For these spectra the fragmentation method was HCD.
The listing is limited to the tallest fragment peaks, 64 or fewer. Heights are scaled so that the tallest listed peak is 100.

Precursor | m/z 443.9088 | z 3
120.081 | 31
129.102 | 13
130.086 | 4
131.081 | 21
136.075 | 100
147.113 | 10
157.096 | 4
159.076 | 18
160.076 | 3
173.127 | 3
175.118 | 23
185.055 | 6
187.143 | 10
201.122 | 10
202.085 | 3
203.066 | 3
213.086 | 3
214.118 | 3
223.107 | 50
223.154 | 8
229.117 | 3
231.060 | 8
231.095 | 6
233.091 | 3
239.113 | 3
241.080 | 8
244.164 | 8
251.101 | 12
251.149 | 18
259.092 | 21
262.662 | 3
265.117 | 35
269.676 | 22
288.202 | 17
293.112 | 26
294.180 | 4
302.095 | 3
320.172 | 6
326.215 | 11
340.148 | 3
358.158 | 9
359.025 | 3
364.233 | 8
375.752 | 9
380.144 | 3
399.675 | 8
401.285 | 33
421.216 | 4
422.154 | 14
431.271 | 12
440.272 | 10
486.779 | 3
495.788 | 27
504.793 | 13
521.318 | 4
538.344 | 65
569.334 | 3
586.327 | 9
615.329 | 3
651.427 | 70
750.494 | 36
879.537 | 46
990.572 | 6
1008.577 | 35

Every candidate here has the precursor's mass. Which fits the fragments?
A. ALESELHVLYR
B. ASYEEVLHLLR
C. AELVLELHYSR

Option: B; peptide: ASYEEVLHLLR.

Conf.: confident
Ion assignments:
131.081  a2
136.075  Y immonium
159.076  b2
175.118  y1
201.122  int. EV-CO
223.107  int. SY-CO
223.154  int. LH-CO
229.117  int. EV
231.095  int. EE-CO
233.091  int. SY-H2O
241.080  int. EE-H2O
251.101  int. SY
251.149  int. LH
259.092  int. EE
265.117  int. YE-CO
269.676  y4++
288.202  y2
293.112  int. YE
326.215  y5++
340.148  int. EEV-H2O
358.158  int. EEV
364.233  int. LHL
375.752  y6++
380.144  int. SYE
401.285  y3
422.154  int. YEE
431.271  y7-H2O++
440.272  y7++
495.788  y8-H2O++
504.793  y8++
521.318  y4-NH3
538.344  y4
586.327  y9++
651.427  y5
750.494  y6
879.537  y7
990.572  y8-H2O
1008.577  y8